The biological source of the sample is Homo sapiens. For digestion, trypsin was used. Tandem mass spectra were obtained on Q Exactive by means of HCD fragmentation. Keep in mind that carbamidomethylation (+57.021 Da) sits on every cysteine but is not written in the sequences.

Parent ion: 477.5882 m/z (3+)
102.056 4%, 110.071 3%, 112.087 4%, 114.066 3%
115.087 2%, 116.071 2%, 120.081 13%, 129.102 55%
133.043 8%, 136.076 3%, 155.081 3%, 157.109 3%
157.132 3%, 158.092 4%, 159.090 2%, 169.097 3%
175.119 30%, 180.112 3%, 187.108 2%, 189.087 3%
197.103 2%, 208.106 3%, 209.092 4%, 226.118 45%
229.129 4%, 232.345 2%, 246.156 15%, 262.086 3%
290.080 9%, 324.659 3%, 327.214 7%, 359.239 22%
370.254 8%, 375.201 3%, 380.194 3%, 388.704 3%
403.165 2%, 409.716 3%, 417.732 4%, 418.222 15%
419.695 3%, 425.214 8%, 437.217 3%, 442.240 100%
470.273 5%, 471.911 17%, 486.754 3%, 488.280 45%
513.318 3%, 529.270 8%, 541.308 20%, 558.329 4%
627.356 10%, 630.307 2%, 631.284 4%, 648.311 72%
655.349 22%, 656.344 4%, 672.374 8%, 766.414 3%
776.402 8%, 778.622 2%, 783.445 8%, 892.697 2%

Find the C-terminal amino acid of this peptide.
It is arginine (R).

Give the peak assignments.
[(175.12, "y1"), (246.16, "y2"), (359.24, "y3"), (488.28, "y4"), (648.31, "y5"), (324.66, "y5^2"), (776.40, "y6"), (388.70, "y6^2"), (327.21, "b3"), (442.24, "b4"), (541.31, "b5"), (655.35, "b6"), (783.45, "b7"), (157.11, "y1-H2O"), (158.09, "y1-NH3"), (229.13, "y2-NH3"), (470.27, "y4-H2O"), (630.31, "y5-H2O"), (631.28, "y5-NH3"), (380.19, "y6-NH3^2"), (437.22, "y7-NH3^2"), (486.75, "y8-NH3^2"), (197.10, "b2-NH3"), (425.21, "b4-NH3"), (766.41, "b7-NH3"), (627.36, "a6"), (471.91, "p-NH3^3"), (262.09, "int. CE-CO"), (290.08, "int. CE"), (403.17, "int. CEI"), (102.06, "Imm-E"), (112.09, "Imm-R-NH3"), (133.04, "Imm-C(cam)")]

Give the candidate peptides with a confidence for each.
RGLDVNKCEIAR [99%]